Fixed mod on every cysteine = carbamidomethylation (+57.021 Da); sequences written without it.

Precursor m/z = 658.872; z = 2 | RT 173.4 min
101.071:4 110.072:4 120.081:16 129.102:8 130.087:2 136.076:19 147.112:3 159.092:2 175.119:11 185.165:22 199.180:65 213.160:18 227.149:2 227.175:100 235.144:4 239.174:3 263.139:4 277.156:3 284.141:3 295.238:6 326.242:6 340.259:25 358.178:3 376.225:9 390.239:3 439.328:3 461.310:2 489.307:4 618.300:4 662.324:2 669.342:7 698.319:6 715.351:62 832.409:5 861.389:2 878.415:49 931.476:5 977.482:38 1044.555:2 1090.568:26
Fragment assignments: y1+ at 175.119, y4+ at 618.300, y5+ at 715.351, y5++ at 358.178, y6+ at 878.415, y7+ at 977.482, y8+ at 1090.568, b2+ at 227.175, b3+ at 340.259, b4+ at 439.328, y5-NH3+ at 698.319, y6-NH3+ at 861.389, a2+ at 199.180, int IV-CO at 185.165, int IV at 213.160, int VY-CO at 235.144, int VY at 263.139, int PW at 284.141, int LIV at 326.242, int IVY at 376.225, int LIVY at 489.307, Imm-Q at 101.071, Imm-Y at 136.076, Imm-W at 159.092
Peptide: LLIVYPWT[+27.9949]QR - strong, 85%
PTMs: formylation on T8
Molecular formula: C64H97N15O15
Theoretical neutral mass: 1315.7289 Da
Matched intensity: 87%

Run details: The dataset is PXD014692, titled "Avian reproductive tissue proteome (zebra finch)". Organism of origin: Taeniopygia guttata. Sample conditions: run type: fraction series; extract: RIPA buffer protein extract, SDS-PAGE in-gel tryptic digest. The proteins had been digested by trypsin. Instrument: Q Exactive (fragmentation by HCD).